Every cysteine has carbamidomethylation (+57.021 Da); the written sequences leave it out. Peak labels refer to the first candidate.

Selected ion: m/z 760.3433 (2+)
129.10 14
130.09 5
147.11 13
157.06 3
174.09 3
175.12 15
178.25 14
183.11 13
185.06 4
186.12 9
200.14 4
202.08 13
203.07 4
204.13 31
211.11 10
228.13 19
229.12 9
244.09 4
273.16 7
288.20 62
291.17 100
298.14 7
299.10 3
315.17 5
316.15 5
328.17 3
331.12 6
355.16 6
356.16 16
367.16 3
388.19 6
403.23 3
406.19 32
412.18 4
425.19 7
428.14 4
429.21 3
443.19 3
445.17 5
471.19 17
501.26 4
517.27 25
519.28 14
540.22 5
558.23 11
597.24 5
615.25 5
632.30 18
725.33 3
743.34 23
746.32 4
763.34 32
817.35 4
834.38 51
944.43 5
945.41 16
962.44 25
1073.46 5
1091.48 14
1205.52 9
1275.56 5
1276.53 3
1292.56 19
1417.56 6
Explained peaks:
ion	m/z
y1+ +R	175.12
y2+ +L	288.20
y3+ +D	403.23
y4+ +N	517.27
y5+ +D	632.30
y6+ +M	763.34
y7+ +A	834.38
y8+ +Q	962.44
y9+ +E	1091.48
y10+ +N	1205.52
y11+ +S	1292.56
b2+ +LN	228.13
b3+ +S	315.17
b4+ +N	429.21
y6-NH3+	746.32
y7-NH3+	817.35
y8-H2O+	944.43
y8-NH3+	945.41
y9-H2O+	1073.46
b2-NH3+	211.11
b3-NH3+	298.14
b4-NH3+	412.18
a2+	200.14
internal NS-CO	174.09
internal NS	202.08
internal DL	229.12
internal NE	244.09
internal SNE	331.12
internal NSNE	445.17
Rank 1: LNSNEQAMDNDLR (0.99)
Chemical formula: C59H98N20O25S
Share of listed intensity explained: 50%
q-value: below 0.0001
Observed mass: 1518.672 Da
Residues whose order the peaks leave open: L1-N2

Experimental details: The sample was obtained from Moorella thermoacetica ATCC 39073. Experimental condition: strain: ATCC 39073. Peptides were produced with trypsin as the protease. Data were collected with HCD fragmentation on Orbitrap Fusion Lumos.